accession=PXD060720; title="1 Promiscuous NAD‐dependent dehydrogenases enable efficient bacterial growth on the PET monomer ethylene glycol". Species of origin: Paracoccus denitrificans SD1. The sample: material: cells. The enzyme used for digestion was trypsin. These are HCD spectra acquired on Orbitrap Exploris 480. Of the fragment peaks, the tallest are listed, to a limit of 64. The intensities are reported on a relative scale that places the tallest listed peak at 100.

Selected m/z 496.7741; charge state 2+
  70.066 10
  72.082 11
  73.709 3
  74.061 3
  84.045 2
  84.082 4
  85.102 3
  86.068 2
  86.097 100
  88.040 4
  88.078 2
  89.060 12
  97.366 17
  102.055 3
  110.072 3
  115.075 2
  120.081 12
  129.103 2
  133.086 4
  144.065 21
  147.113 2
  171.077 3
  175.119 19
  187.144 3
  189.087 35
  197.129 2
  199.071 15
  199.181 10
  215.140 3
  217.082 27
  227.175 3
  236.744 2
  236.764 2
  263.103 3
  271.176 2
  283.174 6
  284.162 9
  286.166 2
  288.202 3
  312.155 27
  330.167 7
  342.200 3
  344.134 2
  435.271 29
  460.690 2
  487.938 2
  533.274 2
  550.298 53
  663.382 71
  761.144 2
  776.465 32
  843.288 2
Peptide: DTLLDFLR (99%)
Modifications: none
Monoisotopic mass: 991.5338 Da
Precursor error: -0.2 ppm
Bonds covered: 6 of 7
Protein's organism: Paracoccus denitrificans
Neutral mass: 991.534 Da
Order not shown by the fragments: D1-T2
Assignments: [(175.119, "y1"), (288.202, "y2"), (435.271, "y3"), (550.298, "y4"), (663.382, "y5"), (776.465, "y6"), (217.082, "b2"), (330.167, "b3"), (271.176, "y2-NH3"), (533.274, "y4-NH3"), (199.071, "b2-H2O"), (312.155, "b3-H2O"), (88.040, "a1"), (189.087, "a2"), (187.144, "int TL-CO"), (197.129, "int TL-H2O"), (199.181, "int LL-CO"), (215.140, "int TL"), (227.175, "int LL"), (263.103, "int DF"), (342.200, "int LLD"), (74.061, "imm T"), (86.097, "imm L/I"), (120.081, "imm F")]